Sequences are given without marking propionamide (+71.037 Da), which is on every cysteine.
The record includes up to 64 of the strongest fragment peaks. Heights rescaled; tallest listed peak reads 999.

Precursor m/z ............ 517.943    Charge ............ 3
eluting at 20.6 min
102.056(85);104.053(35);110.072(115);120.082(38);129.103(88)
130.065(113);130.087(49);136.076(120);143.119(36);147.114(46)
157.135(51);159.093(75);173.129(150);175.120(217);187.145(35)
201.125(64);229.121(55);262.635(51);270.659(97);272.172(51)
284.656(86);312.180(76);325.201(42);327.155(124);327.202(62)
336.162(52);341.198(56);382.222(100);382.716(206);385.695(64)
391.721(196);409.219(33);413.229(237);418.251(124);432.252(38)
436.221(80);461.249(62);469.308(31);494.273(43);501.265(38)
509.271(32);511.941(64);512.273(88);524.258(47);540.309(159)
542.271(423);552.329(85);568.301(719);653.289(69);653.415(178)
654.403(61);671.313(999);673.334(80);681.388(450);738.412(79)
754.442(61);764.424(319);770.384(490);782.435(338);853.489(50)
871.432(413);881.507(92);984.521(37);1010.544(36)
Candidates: {"RPAGWLTVEETHR": "near certain, 99%"}
Modifications: none | Chemical formula: C68H106N22O20 | Theoretical neutral mass: 1550.7954 Da | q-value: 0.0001 | Order taken from the database: R1-A3
Matched peaks: [(102.056, "imm(E)"), (110.072, "imm(H)"), (159.093, "imm(W)"), (173.129, "internal TV-CO"), (175.120, "y1"), (201.125, "internal TV"), (229.121, "internal VE"), (262.635, "y4-H2O++"), (284.656, "b5++"), (312.180, "y2"), (325.201, "b3"), (327.155, "y5-H2O++"), (336.162, "y5++"), (341.198, "b6++"), (382.222, "b4"), (382.716, "b7-H2O++"), (385.695, "y6++"), (391.721, "b7++"), (413.229, "y3"), (432.252, "b8-H2O++"), (436.221, "y7++"), (511.941, "prec-H2O+++"), (512.273, "prec-NH3+++"), (524.258, "y4-H2O"), (540.309, "a5"), (542.271, "y4"), (568.301, "b5"), (671.313, "y5"), (681.388, "b6"), (754.442, "a7"), (764.424, "b7-H2O"), (770.384, "y6"), (782.435, "b7"), (871.432, "y7"), (881.507, "b8"), (984.521, "y8"), (1010.544, "b9")]

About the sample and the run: The sample under study is from Desulfofundulus sp. TPOSR. Cell pellets sonicated in Tris-HCl, reduced (DTT), denatured (urea), alkylated (acrylamide), protein aggregation capture on magnetic beads, trypsin digestion, C8 cleanup; nanoLC C18 50 min gradient, Orbitrap Exploris 480 MS/MS, label-free quantification. Sample conditions: strain: TPOSR (DSM 110707); genome: GCF_011393055.1; material: cells; treatment: lactate (20 mM) as electron donor; time: mid-exponential phase. Digestion enzyme: trypsin. Instrument used: Orbitrap Exploris 480. Fragmentation used: HCD.